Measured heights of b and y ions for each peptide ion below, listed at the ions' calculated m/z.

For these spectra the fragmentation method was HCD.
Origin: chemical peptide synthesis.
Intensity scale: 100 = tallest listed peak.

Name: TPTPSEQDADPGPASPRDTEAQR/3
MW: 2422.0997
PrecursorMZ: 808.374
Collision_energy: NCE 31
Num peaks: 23
175.119 2 y1
199.108 8 b2
300.155 4 b3
374.215 2 y3
484.240 1 b5
530.263 1 y9^2
604.305 3 y5
613.283 1 b6
614.307 1 y11^2
691.345 100 y13^2
719.332 1 y6
741.341 1 b7
748.858 2 y14^2
784.377 6 y15^2
841.890 5 y16^2
856.368 2 b8
905.919 5 y17^2
970.441 3 y18^2
1013.957 4 y19^2
1042.432 8 b10
1062.483 20 y20^2
1113.007 6 y21^2
1381.682 2 y13

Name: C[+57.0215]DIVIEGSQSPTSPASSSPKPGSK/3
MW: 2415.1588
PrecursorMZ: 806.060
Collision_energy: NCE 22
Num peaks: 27
147.113 2 y1
276.065 36 b2
388.219 7 y4
389.149 75 b3
488.217 63 b4
521.780 8 y11^2
565.296 2 y12^2
601.301 28 b5
613.367 4 y6
664.346 24 y14^2
700.399 2 y7
707.862 25 y15^2
730.344 19 b6
771.892 14 y16^2
787.365 5 b7
815.408 18 y17^2
843.918 89 y18^2
874.398 4 b8
908.440 100 y19^2
964.982 100 y20^2
1002.456 4 b9
1014.516 61 y21^2
1042.553 7 y11
1071.058 16 y22^2
1089.488 6 b10
1129.585 3 y12
1327.685 6 y14

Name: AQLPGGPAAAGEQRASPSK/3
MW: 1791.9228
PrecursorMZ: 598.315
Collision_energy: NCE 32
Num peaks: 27
147.113 2 y1
200.103 66 b2
234.145 1 y2
313.187 11 b3
331.198 7 y3
387.217 1 y7^2
418.230 2 y4
489.267 1 y5
515.767 1 y10^2
551.286 1 y11^2
586.805 1 y12^2
635.331 8 y13^2
645.368 1 y6
663.842 9 y14^2
692.352 13 y15^2
731.873 5 b16^2
740.879 100 y16^2
773.426 3 y7
797.421 15 y17^2
902.469 1 y8
959.490 7 y9
1030.528 8 y10
1101.565 3 y11
1172.602 1 y12
1269.655 1 y13
1326.676 1 y14
1383.698 1 y15

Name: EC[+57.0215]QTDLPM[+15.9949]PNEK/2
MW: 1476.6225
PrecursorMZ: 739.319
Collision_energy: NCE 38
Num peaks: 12
147.113 5 y1
276.155 8 y2
290.081 13 b2
366.173 2 y6^2
390.198 8 y3
418.139 3 b3
487.251 100 y4
634.286 6 y5
731.339 35 y6
844.423 6 y7
959.450 4 y8
1060.498 4 y9

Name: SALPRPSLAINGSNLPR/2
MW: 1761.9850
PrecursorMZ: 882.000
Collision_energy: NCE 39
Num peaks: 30
159.076 17 b2
175.119 26 y1
272.172 43 y2
369.213 14 b4
385.256 12 y3
499.299 5 y4
525.314 27 b5
586.331 5 y5
619.846 6 y12^2
622.367 6 b6
643.352 10 y6
689.875 7 b14^2
746.418 21 b15^2
746.423 21 y14^2
757.395 19 y7
802.965 6 y15^2
822.483 8 b8
870.479 18 y8
893.520 28 b9
941.516 25 y9
1006.604 19 b10
1054.600 12 y10
1120.647 9 b11
1141.632 11 y11
1177.669 5 b12
1238.685 100 y12
1264.701 6 b13
1378.744 30 b14
1491.828 8 b15
1491.839 8 y14

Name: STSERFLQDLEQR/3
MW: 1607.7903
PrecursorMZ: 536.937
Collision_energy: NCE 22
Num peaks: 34
175.119 1 y1
189.087 22 b2
216.614 1 y3^2
273.156 1 y4^2
276.119 1 b3
281.135 1 b5^2
303.178 4 y2
330.669 1 y5^2
354.669 1 b6^2
394.698 4 y6^2
405.162 1 b4
411.211 4 b7^2
432.220 11 y3
451.241 1 y7^2
475.241 6 b8^2
532.754 7 b9^2
545.304 7 y4
561.263 1 b5
589.296 2 b10^2
602.825 3 y9^2
653.817 1 b11^2
660.331 18 y5
667.347 7 y10^2
708.331 3 b6
710.863 100 y11^2
717.847 1 b12^2
761.386 5 y12^2
788.390 8 y6
821.415 4 b7
901.474 1 y7
949.474 1 b8
1048.542 1 y8
1064.501 2 b9
1177.585 1 b10

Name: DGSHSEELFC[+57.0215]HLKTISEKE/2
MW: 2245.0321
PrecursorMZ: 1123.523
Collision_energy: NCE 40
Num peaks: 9
276.155 100 y2
397.147 63 b4
484.179 59 b5
492.230 49 y4
613.221 26 b6
742.264 90 b7
834.457 23 y7
855.348 72 b8
1002.416 45 b9

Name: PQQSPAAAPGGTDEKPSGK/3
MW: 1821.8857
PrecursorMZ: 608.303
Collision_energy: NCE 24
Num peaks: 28
147.113 1 y1
204.134 1 y2
226.119 12 b2
258.661 1 y5^2
323.182 2 y6^2
354.177 8 b3
380.695 1 y7^2
388.219 5 y4
431.219 2 y8^2
441.209 7 b4
459.730 3 y9^2
516.314 2 y5
536.767 100 y11^2
538.262 2 b5
572.286 12 y12^2
609.299 94 b6
645.357 3 y6
680.336 18 b7
691.849 11 y15^2
735.365 11 y16^2
751.373 33 b8
760.384 2 y7
799.394 12 y17^2
861.431 3 y8
863.424 2 y18^2
918.453 2 y9
975.474 7 y10
1072.527 21 y11

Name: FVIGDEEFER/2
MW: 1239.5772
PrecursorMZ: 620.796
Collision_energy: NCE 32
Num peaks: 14
175.119 11 y1
247.144 49 b2
304.162 2 y2
360.228 1 b3
412.675 1 y6^2
417.250 1 b4
451.230 6 y3
497.727 8 y8^2
580.273 9 y4
709.315 20 y5
824.342 16 y6
881.364 86 y7
994.448 100 y8
1093.516 5 y9

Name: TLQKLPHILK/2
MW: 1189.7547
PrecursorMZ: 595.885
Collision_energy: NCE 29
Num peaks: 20
147.113 56 y1
215.139 70 b2
260.197 45 y2
341.218 5 b6^2
343.198 23 b3
373.281 14 y3
409.748 48 b7^2
466.290 23 b8^2
471.293 11 b4
488.819 26 y8^2
510.340 6 y4
522.832 7 b9^2
545.361 17 y9^2
584.377 39 b5
607.393 100 y5
720.477 51 y6
818.488 17 b7
848.572 66 y7
931.572 18 b8
976.630 49 y8

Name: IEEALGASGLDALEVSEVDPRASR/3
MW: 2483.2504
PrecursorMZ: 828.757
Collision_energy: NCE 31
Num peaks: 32
175.119 3 y1
243.134 36 b2
262.151 1 y2
293.675 12 y5^2
333.188 1 y3
372.177 22 b3
400.722 1 y7^2
443.214 27 b4
508.760 1 y9^2
556.298 4 b5
558.294 3 y10^2
586.342 100 y5
613.319 2 b6
622.815 2 y11^2
679.357 2 y12^2
684.356 3 b7
701.369 2 y6
714.876 15 y13^2
772.389 7 y14^2
800.437 2 y7
857.442 14 y16^2
900.958 23 y17^2
929.480 1 y8
936.477 13 y18^2
964.987 64 y19^2
1016.512 2 y9
1021.529 16 y20^2
1057.048 8 y21^2
1115.580 2 y10
1121.569 10 y22^2
1186.090 3 y23^2
1244.623 1 y11

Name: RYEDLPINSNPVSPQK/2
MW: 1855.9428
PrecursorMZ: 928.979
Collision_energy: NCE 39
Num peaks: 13
147.113 10 y1
275.171 11 y2
372.224 52 y3
449.214 12 b3
459.256 24 y4
564.241 100 b4
655.377 7 y6
677.325 43 b5
887.462 22 b7
1001.505 13 b8
1202.580 38 b10
1398.701 10 b12
1485.733 7 b13

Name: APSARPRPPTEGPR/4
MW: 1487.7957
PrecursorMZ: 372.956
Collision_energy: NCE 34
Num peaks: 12
175.119 70 y1
272.172 18 y2
329.193 29 y3
377.198 13 y7^2
411.899 10 y11^3
440.909 100 y12^3
458.236 12 y4
473.260 88 y13^3
503.775 28 y9^2
559.283 11 y5
656.336 16 y6
753.389 23 y7

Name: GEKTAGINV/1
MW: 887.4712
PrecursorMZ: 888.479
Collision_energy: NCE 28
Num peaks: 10
232.129 9 y2
315.166 15 b3
416.214 22 b4
473.272 10 y5
487.251 32 b5
544.273 23 b6
574.320 12 y6
657.357 100 b7
702.414 17 y7
771.400 27 b8